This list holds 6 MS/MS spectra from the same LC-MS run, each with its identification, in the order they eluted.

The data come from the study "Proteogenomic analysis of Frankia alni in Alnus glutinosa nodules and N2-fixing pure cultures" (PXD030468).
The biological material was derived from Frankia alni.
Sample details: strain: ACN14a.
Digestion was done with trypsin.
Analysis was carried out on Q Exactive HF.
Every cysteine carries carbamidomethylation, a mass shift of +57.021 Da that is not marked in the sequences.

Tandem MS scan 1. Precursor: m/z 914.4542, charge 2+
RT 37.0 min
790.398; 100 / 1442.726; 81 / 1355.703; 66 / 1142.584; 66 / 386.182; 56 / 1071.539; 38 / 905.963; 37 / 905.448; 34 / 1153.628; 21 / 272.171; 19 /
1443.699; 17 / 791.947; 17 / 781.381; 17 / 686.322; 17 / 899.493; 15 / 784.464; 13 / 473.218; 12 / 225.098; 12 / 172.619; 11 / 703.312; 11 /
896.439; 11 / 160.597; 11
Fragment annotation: 272.171 = y(2); 784.464 = y(7); 899.493 = y(8); 1071.539 = y(10); 1142.584 = y(11); 1355.703 = y(14); 1442.726 = y(15); 790.398 = y(16)++; 386.182 = b(3); 473.218 = b(4); 686.322 = b(7); 781.381 = y(16)-H2O++; 905.448 = precursor-H2O++; 225.098 = internal-HS
Peptide call: TFHSGGVAGDDITQGLPR (90%)
PTMs: none
Formula: C78H122N24O27
Intensity explained: 80%
Observed mass: 1826.894 Da

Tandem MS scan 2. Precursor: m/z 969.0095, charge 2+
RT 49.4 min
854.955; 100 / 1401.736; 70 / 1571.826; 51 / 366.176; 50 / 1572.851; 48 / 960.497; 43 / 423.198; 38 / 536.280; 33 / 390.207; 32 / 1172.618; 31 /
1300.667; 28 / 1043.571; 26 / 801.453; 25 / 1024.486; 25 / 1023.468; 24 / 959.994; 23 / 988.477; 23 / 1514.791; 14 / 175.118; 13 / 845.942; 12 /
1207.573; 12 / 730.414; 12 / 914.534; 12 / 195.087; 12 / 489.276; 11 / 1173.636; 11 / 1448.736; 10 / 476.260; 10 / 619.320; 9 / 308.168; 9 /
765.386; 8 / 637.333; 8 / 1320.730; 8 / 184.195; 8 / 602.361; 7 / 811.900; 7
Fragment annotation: 175.118 = y(1); 390.207 = y(4); 489.276 = y(5); 602.361 = y(6); 730.414 = y(7); 801.453 = y(8); 914.534 = y(9); 1043.571 = y(10); 1172.618 = y(11); 1300.667 = y(12); 1401.736 = y(13); 1514.791 = y(14); 1571.826 = y(15); 854.955 = y(16)++; 366.176 = b(3); 423.198 = b(4); 536.280 = b(5); 637.333 = b(6); 765.386 = b(7); 1023.468 = b(9); 1207.573 = b(11); 1448.736 = b(13); 845.942 = y(16)-H2O++; 619.320 = b(6)-H2O; 959.994 = precursor-H2O++; 960.497 = precursor-NH3++; 195.087 = internal-HG; 308.168 = internal-HGL
Peptide call: VEHGLTQEELAQLVGASR (99%)
PTMs: none
Formula: C82H137N25O29
Intensity explained: 84%
Observed mass: 1936.004 Da

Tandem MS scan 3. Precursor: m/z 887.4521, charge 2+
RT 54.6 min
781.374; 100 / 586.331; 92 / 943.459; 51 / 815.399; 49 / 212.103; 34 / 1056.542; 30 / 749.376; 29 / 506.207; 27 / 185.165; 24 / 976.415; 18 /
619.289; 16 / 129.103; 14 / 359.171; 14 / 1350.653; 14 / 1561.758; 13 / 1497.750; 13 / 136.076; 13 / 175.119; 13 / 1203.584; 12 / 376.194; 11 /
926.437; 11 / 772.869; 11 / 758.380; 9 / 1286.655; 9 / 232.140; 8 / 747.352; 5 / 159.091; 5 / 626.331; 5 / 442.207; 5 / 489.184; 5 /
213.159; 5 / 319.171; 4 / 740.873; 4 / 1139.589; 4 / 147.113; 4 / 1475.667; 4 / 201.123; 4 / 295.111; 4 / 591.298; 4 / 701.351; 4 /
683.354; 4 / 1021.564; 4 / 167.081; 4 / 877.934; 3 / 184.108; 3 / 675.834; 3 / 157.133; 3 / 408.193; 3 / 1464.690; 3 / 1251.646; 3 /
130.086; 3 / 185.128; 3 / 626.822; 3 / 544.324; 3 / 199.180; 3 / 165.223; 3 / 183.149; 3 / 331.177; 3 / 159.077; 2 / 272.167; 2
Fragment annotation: 175.119 = y(1); 232.140 = y(2); 319.171 = y(3); 376.194 = y(4); 586.331 = y(6); 701.351 = y(7); 758.380 = y(8); 815.399 = y(9); 943.459 = y(10); 1056.542 = y(11); 1203.584 = y(12); 1350.653 = y(13); 675.834 = y(13)++; 1464.690 = y(14); 781.374 = y(15)++; 213.159 = b(2); 359.171 = y(4)-NH3; 683.354 = y(7)-H2O; 926.437 = y(10)-NH3; 1286.655 = y(13)-CH4SO; 1497.750 = y(15)-CH4SO; 749.376 = y(15)-CH4SO++; 772.869 = y(15)-NH3++; 185.165 = a(2); 184.108 = internal-PN-CO; 212.103 = internal-PN; 295.111 = internal-FM[+15.9949]; 408.193 = internal-FM[+15.9949]I; 506.207 = internal-PNFM[+15.9949]; 619.289 = internal-PNFM[+15.9949]I; 747.352 = internal-PNFM[+15.9949]IQ
Peptide call: VIPNFM[+15.9949]IQGGDPLGSGR (99%)
PTMs: oxidation on M6
Formula: C77H124N22O24S
Intensity explained: 81%
Observed mass: 1772.890 Da

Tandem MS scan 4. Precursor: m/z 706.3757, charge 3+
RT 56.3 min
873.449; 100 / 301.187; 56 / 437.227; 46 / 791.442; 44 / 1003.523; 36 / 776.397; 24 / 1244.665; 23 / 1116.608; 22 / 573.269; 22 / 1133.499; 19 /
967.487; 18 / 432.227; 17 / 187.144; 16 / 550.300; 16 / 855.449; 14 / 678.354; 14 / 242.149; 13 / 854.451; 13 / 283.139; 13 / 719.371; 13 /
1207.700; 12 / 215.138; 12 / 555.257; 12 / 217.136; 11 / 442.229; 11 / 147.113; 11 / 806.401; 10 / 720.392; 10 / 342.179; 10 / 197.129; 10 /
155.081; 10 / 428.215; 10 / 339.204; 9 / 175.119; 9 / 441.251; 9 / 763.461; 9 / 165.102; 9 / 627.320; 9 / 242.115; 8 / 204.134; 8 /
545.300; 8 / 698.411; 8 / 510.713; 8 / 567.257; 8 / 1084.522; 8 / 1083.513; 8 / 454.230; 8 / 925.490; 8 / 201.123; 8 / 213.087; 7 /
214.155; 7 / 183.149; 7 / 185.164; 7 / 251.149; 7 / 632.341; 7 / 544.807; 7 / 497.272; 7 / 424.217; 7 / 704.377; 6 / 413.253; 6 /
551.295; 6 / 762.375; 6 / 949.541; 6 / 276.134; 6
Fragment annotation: 147.113 = y(1); 204.134 = y(2); 301.187 = y(3); 432.227 = y(4); 632.341 = y(6); 719.371 = y(7); 776.397 = y(8); 873.449 = y(9); 437.227 = y(9)++; 720.392 = y(14)++; 242.149 = b(3); 428.215 = b(5); 678.354 = b(7); 791.442 = b(8); 1003.523 = b(10); 1116.608 = b(11); 1244.665 = b(12); 855.449 = y(9)-H2O; 214.155 = a(3); 155.081 = internal-PG; 201.123 = internal-SI; 213.087 = internal-PD; 242.115 = internal-PGS; 251.149 = internal-IH; 283.139 = internal-QPG; 339.204 = internal-LQP; 442.229 = internal-PGSSI; 454.230 = internal-PDLQ; 573.269 = internal-PGSSIM
Peptide call: AGLGEIHLPDLQPGSSIMPGK (99%)
PTMs: none
Formula: C93H153N25O29S
Intensity explained: 64%
Observed mass: 2116.105 Da

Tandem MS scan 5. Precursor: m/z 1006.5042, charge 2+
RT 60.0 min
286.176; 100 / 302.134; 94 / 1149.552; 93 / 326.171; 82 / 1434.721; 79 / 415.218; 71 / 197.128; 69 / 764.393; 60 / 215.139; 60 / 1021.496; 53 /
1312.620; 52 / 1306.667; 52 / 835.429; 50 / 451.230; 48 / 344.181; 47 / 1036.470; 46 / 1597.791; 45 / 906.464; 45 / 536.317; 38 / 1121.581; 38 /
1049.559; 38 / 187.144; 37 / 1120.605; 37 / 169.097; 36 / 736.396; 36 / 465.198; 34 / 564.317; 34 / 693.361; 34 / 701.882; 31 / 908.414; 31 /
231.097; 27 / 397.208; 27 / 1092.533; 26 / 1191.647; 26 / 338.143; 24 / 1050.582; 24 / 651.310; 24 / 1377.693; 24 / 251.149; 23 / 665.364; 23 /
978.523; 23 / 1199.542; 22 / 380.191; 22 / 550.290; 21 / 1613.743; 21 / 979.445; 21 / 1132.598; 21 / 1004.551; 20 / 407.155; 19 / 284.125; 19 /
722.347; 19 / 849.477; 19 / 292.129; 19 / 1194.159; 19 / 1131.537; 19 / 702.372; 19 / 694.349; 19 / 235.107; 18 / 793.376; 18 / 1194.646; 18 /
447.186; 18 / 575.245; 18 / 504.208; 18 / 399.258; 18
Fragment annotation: 286.176 = y(3); 399.258 = y(4); 536.317 = y(5); 665.364 = y(6); 736.396 = y(7); 849.477 = y(8); 978.523 = y(9); 1049.559 = y(10); 1120.605 = y(11); 1191.647 = y(12); 1306.667 = y(13); 1377.693 = y(14); 1434.721 = y(15); 1597.791 = y(16); 215.139 = b(2); 344.181 = b(3); 415.218 = b(4); 1613.743 = b(16); 197.128 = b(2)-H2O; 326.171 = b(3)-H2O; 397.208 = b(4)-H2O; 187.144 = a(2); 169.097 = internal-PA; 231.097 = internal-TE; 235.107 = internal-AY; 251.149 = internal-HL; 284.125 = internal-TEA-H2O; 292.129 = internal-AYG; 302.134 = internal-TEA; 338.143 = internal-AEH; 380.191 = internal-EHL; 407.155 = internal-YGAD; 451.230 = internal-IAEH; 465.198 = internal-TEAY
Peptide call: ITEAYGADAAAEIAEHLPAV (99%)
PTMs: none
Formula: C89H138N22O31
Intensity explained: 59%
Observed mass: 2010.994 Da

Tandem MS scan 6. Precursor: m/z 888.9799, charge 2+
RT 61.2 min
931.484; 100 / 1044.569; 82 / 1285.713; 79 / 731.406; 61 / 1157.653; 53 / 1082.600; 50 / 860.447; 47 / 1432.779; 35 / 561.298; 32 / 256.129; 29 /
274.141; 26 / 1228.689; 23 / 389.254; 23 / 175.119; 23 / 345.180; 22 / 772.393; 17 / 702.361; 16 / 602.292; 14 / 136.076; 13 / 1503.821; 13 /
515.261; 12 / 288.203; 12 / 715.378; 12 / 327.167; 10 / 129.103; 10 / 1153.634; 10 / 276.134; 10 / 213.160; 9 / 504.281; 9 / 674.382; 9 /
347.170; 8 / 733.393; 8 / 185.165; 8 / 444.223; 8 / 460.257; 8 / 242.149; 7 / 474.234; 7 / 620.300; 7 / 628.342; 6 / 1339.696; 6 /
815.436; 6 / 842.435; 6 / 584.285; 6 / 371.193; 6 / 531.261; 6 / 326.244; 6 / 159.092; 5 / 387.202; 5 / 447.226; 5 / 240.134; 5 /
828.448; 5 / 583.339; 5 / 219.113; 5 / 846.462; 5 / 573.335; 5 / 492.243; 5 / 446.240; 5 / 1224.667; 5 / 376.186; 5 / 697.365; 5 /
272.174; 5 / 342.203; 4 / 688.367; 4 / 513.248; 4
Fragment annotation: 175.119 = y(1); 288.203 = y(2); 389.254 = y(3); 504.281 = y(4); 561.298 = y(5); 674.382 = y(6); 731.406 = y(7); 860.447 = y(8); 931.484 = y(9); 1044.569 = y(10); 1157.653 = y(11); 1228.689 = y(12); 1285.713 = y(13); 1432.779 = y(14); 1503.821 = y(15); 274.141 = b(3); 345.180 = b(4); 492.243 = b(5); 620.300 = b(7); 733.393 = b(8); 842.435 = y(8)-H2O; 256.129 = b(3)-H2O; 327.167 = b(4)-H2O; 474.234 = b(5)-H2O; 531.261 = b(6)-H2O; 602.292 = b(7)-H2O; 715.378 = b(8)-H2O; 219.113 = internal-AF; 242.149 = internal-GAL; 276.134 = internal-AFG; 347.170 = internal-AFGA; 371.193 = internal-LAEG
Peptide call: SSVAFGALLAEGIGDTIR (99%)
PTMs: none
Formula: C78H129N21O26
Intensity explained: 75%
Observed mass: 1775.945 Da
Likely interfering peptide: VILLDAAPAVLPPFGER [z=2] - 213.160 = b(2); 326.244 = b(3); 702.361 = y(6); 815.436 = y(7); 1082.600 = y(10); 1153.634 = y(11); 1224.667 = y(12); 1339.696 = y(13)